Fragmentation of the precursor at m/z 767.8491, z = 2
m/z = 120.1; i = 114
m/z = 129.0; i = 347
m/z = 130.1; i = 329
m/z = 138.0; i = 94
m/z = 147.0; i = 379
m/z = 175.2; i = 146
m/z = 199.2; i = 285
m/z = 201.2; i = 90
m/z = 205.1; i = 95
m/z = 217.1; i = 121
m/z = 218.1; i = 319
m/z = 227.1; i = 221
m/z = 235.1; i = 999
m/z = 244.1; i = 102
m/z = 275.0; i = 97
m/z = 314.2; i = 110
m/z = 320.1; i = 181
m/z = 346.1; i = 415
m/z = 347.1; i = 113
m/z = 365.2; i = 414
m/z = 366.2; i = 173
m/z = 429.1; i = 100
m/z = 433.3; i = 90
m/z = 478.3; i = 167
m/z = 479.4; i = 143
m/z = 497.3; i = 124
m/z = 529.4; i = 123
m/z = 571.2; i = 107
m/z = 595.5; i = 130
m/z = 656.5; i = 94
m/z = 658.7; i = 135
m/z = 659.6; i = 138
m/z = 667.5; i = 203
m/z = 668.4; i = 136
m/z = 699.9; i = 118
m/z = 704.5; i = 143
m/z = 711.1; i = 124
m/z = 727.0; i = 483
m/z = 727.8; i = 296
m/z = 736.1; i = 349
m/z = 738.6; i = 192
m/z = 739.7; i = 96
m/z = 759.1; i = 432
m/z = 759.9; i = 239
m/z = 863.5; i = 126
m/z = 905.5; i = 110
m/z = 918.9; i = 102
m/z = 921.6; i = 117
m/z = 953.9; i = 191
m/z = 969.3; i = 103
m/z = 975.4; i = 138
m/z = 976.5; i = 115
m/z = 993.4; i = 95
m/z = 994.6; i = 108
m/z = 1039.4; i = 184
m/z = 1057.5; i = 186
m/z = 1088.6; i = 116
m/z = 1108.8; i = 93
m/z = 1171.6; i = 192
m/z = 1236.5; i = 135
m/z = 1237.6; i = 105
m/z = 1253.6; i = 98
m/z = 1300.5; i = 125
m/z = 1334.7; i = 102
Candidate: HPESN(deam)TAGM(ox)DIFAK (confidence 98%)
Mods: deamidation on N5 and oxidation on M9
Elemental formula: C65H99N17O24S
Error: +4.4 ppm
Intensity explained: 39%
Cleavages seen: 6 of 13
Precursor neutral mass: 1533.684 Da
Order not shown by the fragments: H1-P2, S4-D10
Explained peaks: Imm-F at 120.1 | y1-H2O at 129.0 | y1 at 147.0 | y2-NH3 at 201.2 | b2-H2O at 217.1 | y2 at 218.1 | b2 at 235.1 | b3-H2O at 346.1 | y3 at 365.2 | y4 at 478.3 | b10 2+ at 529.4 | p-H2O 2+ at 759.1 | b10-H2O at 1039.4 | b10 at 1057.5 | y11 at 1171.6 | y12 or b12-NH3 at 1300.5

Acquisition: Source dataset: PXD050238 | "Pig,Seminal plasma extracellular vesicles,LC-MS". The biological material was derived from Sus scrofa domesticus. Extracellular vesicles isolated from seminal plasma by differential ultracentrifugation and 0.22 µm filtration; lysed in 8 M urea, reduced, alkylated, trypsin-digested by FASP; C18 nano-LC with 12-step separation on Orbitrap Fusion, data-dependent MS/MS. Conditions of this sample: strain: Yorkshire; material: seminal plasma extracellular vesicles; extract: ultracentrifugation-isolated vesicles, urea lysis, FASP trypsin digest. The digest was prepared with trypsin. For these measurements the instrument was Orbitrap Fusion and fragmentation was done by HCD. Fragments were measured at unit resolution, so match them within 0.5 m/z.